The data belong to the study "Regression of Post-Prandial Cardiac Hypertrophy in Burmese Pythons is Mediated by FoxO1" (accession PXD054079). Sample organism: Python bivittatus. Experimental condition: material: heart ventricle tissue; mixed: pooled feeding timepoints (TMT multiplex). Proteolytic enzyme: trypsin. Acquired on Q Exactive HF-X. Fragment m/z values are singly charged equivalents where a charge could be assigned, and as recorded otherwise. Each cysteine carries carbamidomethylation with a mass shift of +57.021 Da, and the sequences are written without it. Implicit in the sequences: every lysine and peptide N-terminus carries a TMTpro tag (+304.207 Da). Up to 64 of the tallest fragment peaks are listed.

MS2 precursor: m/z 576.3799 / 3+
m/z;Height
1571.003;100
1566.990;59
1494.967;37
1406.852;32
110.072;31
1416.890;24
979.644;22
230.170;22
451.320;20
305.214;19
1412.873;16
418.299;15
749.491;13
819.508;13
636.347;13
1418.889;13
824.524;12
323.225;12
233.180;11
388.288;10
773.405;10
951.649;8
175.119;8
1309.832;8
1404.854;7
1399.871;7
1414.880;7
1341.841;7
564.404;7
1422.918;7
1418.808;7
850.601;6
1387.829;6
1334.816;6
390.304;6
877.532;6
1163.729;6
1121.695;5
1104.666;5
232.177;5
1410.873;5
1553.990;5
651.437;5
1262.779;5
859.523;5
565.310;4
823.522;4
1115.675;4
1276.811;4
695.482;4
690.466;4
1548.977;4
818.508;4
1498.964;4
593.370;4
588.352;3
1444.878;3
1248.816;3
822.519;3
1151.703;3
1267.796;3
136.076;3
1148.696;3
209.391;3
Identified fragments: 451.320 [y1 +K], 564.404 [y2 +L], 651.437 [y3 +S], 877.532 [y5 +EP], 1309.832 [y6 +K], 418.299 [b1 +L], 850.601 [b2 +K], 979.644 [b3 +E], 1163.729 [b5 +PS], 1276.811 [b6 +L], 859.523 [y5-H2O], 390.304 [a1], 951.649 [a3], 1248.816 [a6], 305.214 [cleaved tag]
Likeliest peptide: LKEPSLK (confidence 99%)
Molecular formula: C61[13C]21H142N12[15N]6O20
Calculated mass: 1726.1174 Da
Error: +0.2 ppm
Cleavages seen: 6 of 6
Taxon: Python bivittatus
Measured neutral mass: 1726.118 Da